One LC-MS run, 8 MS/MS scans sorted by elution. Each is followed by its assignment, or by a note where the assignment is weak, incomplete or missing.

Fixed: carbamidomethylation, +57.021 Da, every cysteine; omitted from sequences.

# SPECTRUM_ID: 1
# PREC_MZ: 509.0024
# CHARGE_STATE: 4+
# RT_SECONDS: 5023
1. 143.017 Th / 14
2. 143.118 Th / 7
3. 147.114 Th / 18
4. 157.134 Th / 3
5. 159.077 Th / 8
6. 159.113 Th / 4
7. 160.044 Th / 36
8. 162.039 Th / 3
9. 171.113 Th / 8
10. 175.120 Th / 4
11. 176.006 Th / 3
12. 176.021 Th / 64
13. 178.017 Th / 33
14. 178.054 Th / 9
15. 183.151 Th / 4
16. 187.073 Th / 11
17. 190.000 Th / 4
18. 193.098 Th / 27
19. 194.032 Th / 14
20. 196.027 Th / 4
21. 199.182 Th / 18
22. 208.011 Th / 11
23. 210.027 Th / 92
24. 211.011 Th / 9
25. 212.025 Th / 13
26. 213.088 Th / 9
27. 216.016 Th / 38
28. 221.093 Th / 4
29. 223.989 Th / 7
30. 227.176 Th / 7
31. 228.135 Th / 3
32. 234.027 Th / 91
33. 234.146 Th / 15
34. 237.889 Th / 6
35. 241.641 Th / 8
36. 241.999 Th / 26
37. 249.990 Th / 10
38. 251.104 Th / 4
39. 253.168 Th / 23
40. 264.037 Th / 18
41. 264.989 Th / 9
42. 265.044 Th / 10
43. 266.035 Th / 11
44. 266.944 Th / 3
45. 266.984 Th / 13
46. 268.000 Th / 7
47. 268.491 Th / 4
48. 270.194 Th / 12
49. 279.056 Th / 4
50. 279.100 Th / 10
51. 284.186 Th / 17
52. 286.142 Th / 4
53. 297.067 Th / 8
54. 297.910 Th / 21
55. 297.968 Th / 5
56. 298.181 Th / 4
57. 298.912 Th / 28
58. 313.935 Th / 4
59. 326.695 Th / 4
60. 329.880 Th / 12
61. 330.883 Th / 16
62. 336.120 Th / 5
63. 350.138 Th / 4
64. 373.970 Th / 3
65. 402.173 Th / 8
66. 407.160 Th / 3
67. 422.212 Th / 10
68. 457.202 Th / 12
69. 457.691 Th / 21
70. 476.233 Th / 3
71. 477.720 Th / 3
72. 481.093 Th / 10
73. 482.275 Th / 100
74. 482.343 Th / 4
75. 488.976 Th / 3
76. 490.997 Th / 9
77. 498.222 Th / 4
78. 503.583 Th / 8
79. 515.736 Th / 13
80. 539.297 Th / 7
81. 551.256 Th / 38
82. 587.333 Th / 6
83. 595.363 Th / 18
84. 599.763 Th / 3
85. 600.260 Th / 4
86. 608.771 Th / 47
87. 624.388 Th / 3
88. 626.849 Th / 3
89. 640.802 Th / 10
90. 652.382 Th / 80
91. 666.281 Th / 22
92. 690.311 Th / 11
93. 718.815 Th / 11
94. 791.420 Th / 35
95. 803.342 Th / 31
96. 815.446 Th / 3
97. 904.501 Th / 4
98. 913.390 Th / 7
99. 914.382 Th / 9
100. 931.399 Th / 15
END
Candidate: IRPDIGYDAVQHDEGMSK picked at isotope +2
Certainty: 90%
Cleavages seen: 13 of 17
Peak identities: 147.114 is y1, 234.146 is y2, 422.212 is y4, 551.256 is y5, 666.281 is y6, 803.342 is y7, 402.173 is y7^2, 931.399 is y8, 515.736 is y9^2, 608.771 is y11^2, 718.815 is y13^2, 270.194 is b2, 482.275 is b4, 241.641 is b4^2, 595.363 is b5, 298.181 is b5^2, 652.382 is b6, 326.695 is b6^2, 815.446 is b7, 913.390 is y8-H2O, 457.202 is y8-H2O^2, 457.691 is y8-NH3^2, 599.763 is y11-H2O^2, 600.260 is y11-NH3^2, 253.168 is b2-NH3, 175.120 is b3-H2O^2, 624.388 is a6, 286.142 is int DIG, 336.120 is int GYD, 350.138 is int YDA, 407.160 is int GYDA

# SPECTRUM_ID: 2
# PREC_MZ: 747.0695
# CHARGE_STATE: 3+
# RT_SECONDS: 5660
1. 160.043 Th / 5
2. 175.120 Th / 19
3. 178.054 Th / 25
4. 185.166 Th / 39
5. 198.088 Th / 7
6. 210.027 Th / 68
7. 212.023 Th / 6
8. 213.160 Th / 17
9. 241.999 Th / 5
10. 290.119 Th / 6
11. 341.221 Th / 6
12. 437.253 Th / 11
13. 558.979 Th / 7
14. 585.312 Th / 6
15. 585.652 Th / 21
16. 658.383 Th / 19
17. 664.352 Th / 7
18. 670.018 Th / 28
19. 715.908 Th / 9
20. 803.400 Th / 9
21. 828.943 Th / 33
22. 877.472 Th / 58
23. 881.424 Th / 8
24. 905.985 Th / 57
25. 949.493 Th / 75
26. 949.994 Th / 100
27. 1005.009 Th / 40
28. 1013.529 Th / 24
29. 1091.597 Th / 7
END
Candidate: IVQSGPPEDIVLRPANDYVR picked at isotope +1
Certainty: 90%
Cleavages seen: 8 of 19
Peak identities: 175.120 is y1, 437.253 is y3, 658.383 is y11^2, 828.943 is y14^2, 877.472 is y15^2, 905.985 is y16^2, 949.493 is y17^2, 1013.529 is y18^2, 213.160 is b2, 341.221 is b3, 1005.009 is y18-NH3^2, 185.166 is a2, 949.994 is y17^2 isotope

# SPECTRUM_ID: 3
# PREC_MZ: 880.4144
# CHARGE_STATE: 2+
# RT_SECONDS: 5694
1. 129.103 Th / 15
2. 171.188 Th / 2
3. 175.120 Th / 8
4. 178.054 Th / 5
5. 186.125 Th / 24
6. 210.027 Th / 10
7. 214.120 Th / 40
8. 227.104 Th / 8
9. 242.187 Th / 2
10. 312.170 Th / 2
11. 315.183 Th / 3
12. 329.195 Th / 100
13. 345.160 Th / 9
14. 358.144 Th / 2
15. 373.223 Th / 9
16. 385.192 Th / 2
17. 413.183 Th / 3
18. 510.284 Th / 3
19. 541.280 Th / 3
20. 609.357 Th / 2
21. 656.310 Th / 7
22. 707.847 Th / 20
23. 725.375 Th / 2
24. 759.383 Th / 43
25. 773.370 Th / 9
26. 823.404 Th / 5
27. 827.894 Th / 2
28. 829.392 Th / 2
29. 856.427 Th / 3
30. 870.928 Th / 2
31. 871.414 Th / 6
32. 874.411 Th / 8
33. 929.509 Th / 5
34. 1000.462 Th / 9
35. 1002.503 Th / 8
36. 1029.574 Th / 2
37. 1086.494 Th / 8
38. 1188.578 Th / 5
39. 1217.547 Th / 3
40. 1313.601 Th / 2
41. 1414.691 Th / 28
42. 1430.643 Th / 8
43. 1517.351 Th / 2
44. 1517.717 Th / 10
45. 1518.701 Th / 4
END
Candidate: NVMPEWKDPAFDPGR picked at isotope +1
Certainty: 90%
Cleavages seen: 8 of 14
Peak identities: 175.120 is y1, 329.195 is y3, 759.383 is y7, 874.411 is y8, 1002.503 is y9, 1188.578 is y10, 1414.691 is y12, 707.847 is y12^2, 773.370 is y13^2, 214.120 is b2, 345.160 is b3, 1000.462 is b8, 1430.643 is b12, 312.170 is y3-NH3, 186.125 is a2, 870.928 is prec-H2O^2, 871.414 is prec-NH3^2, 227.104 is int PE, 315.183 is int WK, 358.144 is int MPE, 413.183 is int PEW, 541.280 is int PEWK, 656.310 is int PEWKD

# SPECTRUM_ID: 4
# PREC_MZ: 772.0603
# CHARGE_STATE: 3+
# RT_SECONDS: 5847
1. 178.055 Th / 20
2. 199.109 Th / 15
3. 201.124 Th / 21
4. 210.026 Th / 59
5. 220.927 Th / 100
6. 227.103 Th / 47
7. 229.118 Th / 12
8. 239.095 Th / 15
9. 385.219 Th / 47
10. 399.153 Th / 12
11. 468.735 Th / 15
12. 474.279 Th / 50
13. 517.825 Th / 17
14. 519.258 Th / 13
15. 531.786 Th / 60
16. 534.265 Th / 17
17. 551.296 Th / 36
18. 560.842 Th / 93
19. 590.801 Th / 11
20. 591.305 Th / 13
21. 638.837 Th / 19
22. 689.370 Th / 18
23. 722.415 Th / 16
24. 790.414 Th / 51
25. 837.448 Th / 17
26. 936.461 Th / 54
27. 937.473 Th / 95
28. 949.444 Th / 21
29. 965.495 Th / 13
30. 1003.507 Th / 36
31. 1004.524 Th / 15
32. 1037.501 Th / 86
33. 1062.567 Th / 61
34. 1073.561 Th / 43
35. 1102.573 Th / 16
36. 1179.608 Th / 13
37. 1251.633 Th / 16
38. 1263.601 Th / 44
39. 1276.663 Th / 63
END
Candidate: DLRPGPNGETPEIFTNTPMVK picked at isotope +1
Certainty: 99%
Cleavages seen: 10 of 20
Peak identities: 474.279 is y4, 689.370 is y6, 790.414 is y7, 937.473 is y8, 1179.608 is y10, 1276.663 is y11, 638.837 is y11^2, 229.118 is b2, 385.219 is b3, 936.461 is b9, 468.735 is b9^2, 1037.501 is b10, 519.258 is b10^2, 1263.601 is b12, 201.124 is a2, 199.109 is int TP, 227.103 is int PE

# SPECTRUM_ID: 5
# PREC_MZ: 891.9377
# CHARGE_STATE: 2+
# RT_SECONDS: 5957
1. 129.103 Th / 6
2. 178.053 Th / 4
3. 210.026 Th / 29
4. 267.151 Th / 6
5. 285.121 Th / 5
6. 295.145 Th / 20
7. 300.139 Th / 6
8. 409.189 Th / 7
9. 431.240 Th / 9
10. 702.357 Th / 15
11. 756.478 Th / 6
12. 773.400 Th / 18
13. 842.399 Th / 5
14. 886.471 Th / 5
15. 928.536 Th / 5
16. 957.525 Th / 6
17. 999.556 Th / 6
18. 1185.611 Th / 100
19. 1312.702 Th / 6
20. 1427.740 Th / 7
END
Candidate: FFNSTPMAIAGVDQAGR picked at isotope +1
Certainty: 99%
Cleavages seen: 8 of 16
Peak identities: 431.240 is y4, 702.357 is y7, 773.400 is y8, 886.471 is y9, 957.525 is y10, 1185.611 is y12, 295.145 is b2, 409.189 is b3, 267.151 is a2, 300.139 is int PMA

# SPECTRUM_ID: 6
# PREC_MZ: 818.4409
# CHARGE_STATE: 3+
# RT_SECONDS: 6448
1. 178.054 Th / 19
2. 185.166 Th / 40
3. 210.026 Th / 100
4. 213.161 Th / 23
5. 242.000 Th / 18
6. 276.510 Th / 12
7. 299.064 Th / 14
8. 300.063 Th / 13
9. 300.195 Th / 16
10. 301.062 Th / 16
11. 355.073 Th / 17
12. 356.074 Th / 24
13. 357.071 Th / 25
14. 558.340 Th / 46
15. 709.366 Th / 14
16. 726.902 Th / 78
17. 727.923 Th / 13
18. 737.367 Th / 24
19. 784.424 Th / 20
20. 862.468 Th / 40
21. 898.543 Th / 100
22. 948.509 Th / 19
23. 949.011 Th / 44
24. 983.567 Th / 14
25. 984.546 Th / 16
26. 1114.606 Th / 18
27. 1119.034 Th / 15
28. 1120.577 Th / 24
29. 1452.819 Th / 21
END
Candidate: IVSWATAGVDPQIMGTGPIPASRK picked at isotope +1
Certainty: 90%
Cleavages seen: 9 of 23
Peak identities: 558.340 is y5, 983.567 is y10, 1114.606 is y11, 1452.819 is y14, 726.902 is y14^2, 784.424 is y15^2, 862.468 is y17^2, 948.509 is y19^2, 1120.577 is y22^2, 213.161 is b2, 300.195 is b3, 185.166 is a2, 949.011 is y19^2 isotope

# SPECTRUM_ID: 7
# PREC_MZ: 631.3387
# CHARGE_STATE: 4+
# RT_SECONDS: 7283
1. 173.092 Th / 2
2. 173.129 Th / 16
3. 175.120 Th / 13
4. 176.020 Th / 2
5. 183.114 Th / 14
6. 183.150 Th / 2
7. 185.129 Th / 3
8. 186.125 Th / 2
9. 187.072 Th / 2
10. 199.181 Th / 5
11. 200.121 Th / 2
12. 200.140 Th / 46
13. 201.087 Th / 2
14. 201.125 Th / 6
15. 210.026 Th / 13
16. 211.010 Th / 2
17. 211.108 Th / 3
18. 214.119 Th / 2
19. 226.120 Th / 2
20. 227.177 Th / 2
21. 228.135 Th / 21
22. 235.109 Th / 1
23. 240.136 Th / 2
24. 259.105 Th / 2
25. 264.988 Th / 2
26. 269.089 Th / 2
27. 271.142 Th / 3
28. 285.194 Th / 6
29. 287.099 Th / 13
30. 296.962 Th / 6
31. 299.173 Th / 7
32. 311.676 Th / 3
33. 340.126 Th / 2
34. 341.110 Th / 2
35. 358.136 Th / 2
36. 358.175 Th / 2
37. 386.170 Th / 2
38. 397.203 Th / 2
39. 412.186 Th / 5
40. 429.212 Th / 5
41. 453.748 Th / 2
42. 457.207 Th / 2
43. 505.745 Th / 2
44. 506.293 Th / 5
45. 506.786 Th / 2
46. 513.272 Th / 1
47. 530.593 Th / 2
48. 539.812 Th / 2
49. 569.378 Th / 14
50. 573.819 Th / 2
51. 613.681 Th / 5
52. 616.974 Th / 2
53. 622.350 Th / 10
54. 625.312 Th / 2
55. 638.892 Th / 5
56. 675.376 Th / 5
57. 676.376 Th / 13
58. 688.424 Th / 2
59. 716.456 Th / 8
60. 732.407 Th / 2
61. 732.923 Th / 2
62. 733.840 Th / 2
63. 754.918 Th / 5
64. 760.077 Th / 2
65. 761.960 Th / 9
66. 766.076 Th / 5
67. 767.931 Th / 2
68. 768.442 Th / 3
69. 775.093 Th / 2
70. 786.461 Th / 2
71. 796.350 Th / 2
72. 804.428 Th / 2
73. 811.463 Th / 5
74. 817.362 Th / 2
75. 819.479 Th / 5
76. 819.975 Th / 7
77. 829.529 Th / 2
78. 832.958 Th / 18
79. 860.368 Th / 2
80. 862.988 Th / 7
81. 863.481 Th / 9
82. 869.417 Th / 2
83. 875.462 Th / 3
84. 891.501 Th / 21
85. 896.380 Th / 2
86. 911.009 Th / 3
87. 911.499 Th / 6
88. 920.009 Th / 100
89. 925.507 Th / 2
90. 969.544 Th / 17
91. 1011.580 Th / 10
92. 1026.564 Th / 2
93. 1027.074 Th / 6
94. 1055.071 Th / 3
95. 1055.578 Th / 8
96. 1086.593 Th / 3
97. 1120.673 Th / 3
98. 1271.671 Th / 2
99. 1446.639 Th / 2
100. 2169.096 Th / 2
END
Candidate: NLAN[Deamidated]GNVGGSDFVRPGHIFPLIAR
Certainty: 75%
Other candidates: NLANGN[Deamidated]VGGSDFVRPGHIFPLIAR (10%); NLANGNVGGSDFVRPGHIFPLIAR picked at isotope +1 (5%)
The extra dalton could be deamidation or an isotope peak.
Peak identities (best match): 175.120 is y1, 569.378 is y5, 285.194 is y5^2, 716.456 is y6, 829.529 is y7, 1120.673 is y10, 638.892 is y11^2, 688.424 is y12^2, 761.960 is y13^2, 819.479 is y14^2, 862.988 is y15^2, 891.501 is y16^2, 920.009 is y17^2, 613.681 is y17^3, 969.544 is y18^2, 1026.564 is y19^2, 1055.071 is y20^2, 228.135 is b2, 299.173 is b3, 911.009 is y17-H2O^2, 911.499 is y17-NH3^2, 211.108 is b2-NH3, 200.140 is a2, 185.129 is int LA, 186.125 is int NV-CO, 187.072 is int AN[Deamidated], 199.181 is int LI-CO, 214.119 is int NV, 227.177 is int LI, 271.142 is int GNV, 287.099 is int N[Deamidated]GN, 358.136 is int AN[Deamidated]GN, 386.170 is int N[Deamidated]GNV, 819.975 is y14^2 isotope

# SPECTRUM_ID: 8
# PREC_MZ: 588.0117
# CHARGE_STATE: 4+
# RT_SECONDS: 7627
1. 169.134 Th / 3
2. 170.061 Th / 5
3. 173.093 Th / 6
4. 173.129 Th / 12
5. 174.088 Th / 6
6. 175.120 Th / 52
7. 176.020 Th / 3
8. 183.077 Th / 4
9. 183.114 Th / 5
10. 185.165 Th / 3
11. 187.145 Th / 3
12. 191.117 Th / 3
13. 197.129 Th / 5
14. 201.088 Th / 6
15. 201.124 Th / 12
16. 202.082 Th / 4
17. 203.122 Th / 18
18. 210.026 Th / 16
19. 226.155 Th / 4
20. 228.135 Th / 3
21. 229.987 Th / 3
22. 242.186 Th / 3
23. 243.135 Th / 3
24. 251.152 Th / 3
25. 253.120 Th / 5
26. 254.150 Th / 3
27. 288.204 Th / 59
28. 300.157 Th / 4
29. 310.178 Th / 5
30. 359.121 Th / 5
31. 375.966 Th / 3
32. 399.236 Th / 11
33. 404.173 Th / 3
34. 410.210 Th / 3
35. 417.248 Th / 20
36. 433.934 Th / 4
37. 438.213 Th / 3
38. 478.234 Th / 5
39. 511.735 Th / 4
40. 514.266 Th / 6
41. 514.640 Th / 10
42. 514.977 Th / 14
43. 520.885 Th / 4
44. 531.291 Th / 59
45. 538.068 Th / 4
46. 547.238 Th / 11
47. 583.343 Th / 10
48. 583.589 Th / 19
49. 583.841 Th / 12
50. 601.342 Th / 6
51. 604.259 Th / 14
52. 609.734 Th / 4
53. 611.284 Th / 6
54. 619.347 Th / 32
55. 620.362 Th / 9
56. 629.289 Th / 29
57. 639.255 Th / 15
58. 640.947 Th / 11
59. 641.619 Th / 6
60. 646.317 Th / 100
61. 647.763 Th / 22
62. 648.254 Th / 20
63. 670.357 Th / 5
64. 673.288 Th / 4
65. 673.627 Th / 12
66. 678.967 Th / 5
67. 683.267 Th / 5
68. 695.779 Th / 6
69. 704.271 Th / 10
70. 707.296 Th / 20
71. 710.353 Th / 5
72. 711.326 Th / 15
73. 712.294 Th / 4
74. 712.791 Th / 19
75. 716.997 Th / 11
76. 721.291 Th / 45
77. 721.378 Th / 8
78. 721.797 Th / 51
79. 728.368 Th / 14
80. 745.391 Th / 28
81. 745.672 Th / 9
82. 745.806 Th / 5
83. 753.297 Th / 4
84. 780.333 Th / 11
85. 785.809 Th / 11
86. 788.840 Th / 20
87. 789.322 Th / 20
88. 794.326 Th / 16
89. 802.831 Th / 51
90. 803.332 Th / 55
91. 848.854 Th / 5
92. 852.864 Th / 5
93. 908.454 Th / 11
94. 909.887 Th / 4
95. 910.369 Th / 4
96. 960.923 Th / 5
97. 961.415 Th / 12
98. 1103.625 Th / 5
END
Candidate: NSLNPKDWWDFYVDNEIR with a calcium ion in place of two protons (+37.947 Da) (unlocalised)
Certainty: 90%
Peak identities: 175.120 is y1, 288.204 is y2, 417.248 is y3, 531.291 is y4, 646.317 is y5, 745.391 is y6, 908.454 is y7, 960.923 is y14^2, 640.947 is y14^3, 678.967 is y15^3, 745.672 is y17^3, 202.082 is b2, 478.234 is b8^2, 647.763 is b10^2, 721.291 is b11^2, 802.831 is b12^2, 909.887 is b14^2, 399.236 is y3-H2O, 514.266 is y4-NH3, 629.289 is y5-NH3, 728.368 is y6-NH3, 639.255 is b10-NH3^2, 712.294 is b11-H2O^2, 712.791 is b11-NH3^2, 794.326 is b12-NH3^2, 174.088 is a2, 173.129 is int SL-CO, 183.114 is int SL-H2O, 201.124 is int SL, 226.155 is int PK, 228.135 is int LN, 243.135 is int EI, 359.121 is int DNE, 410.210 is int FYV, 721.797 is b11^2 isotope, 803.332 is b12^2 isotope

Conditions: The enzyme used for digestion was trypsin. The measurements were made on Q Exactive.